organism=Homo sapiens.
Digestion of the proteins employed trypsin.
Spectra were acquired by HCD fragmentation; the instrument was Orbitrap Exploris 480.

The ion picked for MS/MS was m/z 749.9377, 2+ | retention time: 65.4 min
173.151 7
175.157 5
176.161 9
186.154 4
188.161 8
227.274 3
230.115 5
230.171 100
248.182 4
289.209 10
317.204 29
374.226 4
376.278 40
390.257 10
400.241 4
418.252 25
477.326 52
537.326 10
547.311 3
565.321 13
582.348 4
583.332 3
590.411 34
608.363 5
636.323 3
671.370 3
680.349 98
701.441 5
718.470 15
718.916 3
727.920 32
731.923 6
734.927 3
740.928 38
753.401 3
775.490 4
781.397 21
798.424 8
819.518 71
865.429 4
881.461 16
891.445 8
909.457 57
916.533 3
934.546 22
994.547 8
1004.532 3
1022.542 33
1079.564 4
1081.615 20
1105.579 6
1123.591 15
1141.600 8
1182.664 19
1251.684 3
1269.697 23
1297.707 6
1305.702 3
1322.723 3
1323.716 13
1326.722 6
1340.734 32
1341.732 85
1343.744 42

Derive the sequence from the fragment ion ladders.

The neutral mass of the precursor (m/z 749.9377, 2+) is 1497.861 Da.

y-ion ladder, read starting at the C-terminus, from H2O plus a proton (19.018):
y1 376.278: +357.260 = K(+229.16)
y2 477.326: +101.048 = T
y3 590.411: +113.085 = L/I
y4 718.470: +128.059 = Q
y5 819.518: +101.048 = T
y6 934.546: +115.028 = D
y7 1081.615: +147.069 = F
y8 1182.664: +101.049 = T
Whole peptide (MH+) minus the last y ion: 316.20 = S with the terminal +229.16

b series, reading in from the N-terminus, initial value a proton (1.007):
b1 317.204: +316.197 = S with the terminal +229.16
b2 418.252: +101.048 = T
b3 565.321: +147.069 = F
b4 680.349: +115.028 = D
b5 781.397: +101.048 = T
b6 909.457: +128.060 = Q
b7 1022.542: +113.085 = L/I
b8 1123.591: +101.049 = T
Difference between MH+ less water and the last b ion: 357.27 = K(+229.16)

Answer: the peptide is [TMT6plex]-STFDTQITK[TMT6plex], with calculated mass 1497.844 Da. Telling L from I takes more than these masses.

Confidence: 0.99
Peaks accounted for:
m/z 230.171: cleaved tag
m/z 680.349: b4
m/z 819.518: y5
m/z 909.457: b6
m/z 477.326: y2
m/z 376.278: y1
m/z 740.928: prec-H2O^2
m/z 590.411: y3
m/z 1022.542: b7
m/z 317.204: b1
m/z 418.252: b2
m/z 934.546: y6
m/z 781.397: b5
m/z 1081.615: y7
m/z 1182.664: y8
m/z 881.461: a6
m/z 718.470: y4
m/z 1123.591: b8
m/z 565.321: b3
m/z 537.326: a3
m/z 390.257: a2
m/z 289.209: a1
m/z 994.547: a7
m/z 891.445: b6-H2O
m/z 1105.579: b8-H2O
m/z 701.441: y4-NH3
m/z 230.115: int TQ
m/z 400.241: b2-H2O
m/z 547.311: b3-H2O
m/z 916.533: y6-H2O
m/z 1004.532: b7-H2O
m/z 753.401: a5